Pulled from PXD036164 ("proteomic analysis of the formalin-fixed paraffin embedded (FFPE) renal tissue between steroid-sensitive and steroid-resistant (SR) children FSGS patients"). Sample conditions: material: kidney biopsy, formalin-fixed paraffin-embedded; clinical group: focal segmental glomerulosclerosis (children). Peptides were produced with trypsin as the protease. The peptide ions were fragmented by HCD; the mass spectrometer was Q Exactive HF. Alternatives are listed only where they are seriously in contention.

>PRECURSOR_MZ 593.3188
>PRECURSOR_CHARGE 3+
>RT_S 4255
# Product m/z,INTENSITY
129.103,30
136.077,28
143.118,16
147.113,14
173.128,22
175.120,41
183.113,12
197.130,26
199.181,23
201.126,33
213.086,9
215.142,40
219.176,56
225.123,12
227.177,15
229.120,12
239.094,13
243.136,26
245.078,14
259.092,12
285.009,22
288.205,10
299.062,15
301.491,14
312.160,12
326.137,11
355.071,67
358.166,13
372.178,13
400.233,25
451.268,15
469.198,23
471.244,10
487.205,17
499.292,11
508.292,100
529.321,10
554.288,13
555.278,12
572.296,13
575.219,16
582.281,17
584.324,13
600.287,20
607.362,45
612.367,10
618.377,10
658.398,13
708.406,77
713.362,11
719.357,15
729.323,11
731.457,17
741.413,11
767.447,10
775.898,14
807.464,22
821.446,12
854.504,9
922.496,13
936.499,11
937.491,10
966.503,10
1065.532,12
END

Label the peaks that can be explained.
y4: 508.29
y6: 708.41
y5: 607.36
y1: 175.12
a2: 215.14
Y immonium: 136.08
b2: 243.14
int. II-CO: 199.18
b4-H2O: 469.20
y7: 807.46
b5: 600.29
b4: 487.21
b5-H2O: 582.28
y3: 451.27
int. II: 227.18
int. ED: 245.08
b3: 372.18
a5: 572.30
b2-H2O: 225.12
int. EE: 259.09
int. DI: 229.12
b6: 713.36
y8: 936.50
y2: 288.21
int. IEDI: 471.24

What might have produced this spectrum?
EIEDIIEEVTVGYIR
Estimated confidence: 0.99
Could also be: n/a

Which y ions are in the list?
y1, y2, y3, y4, y5, y6, y7 and y8.

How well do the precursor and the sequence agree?
The calculated m/z equals 593.3121; accordingly, the error equals +11.3 ppm.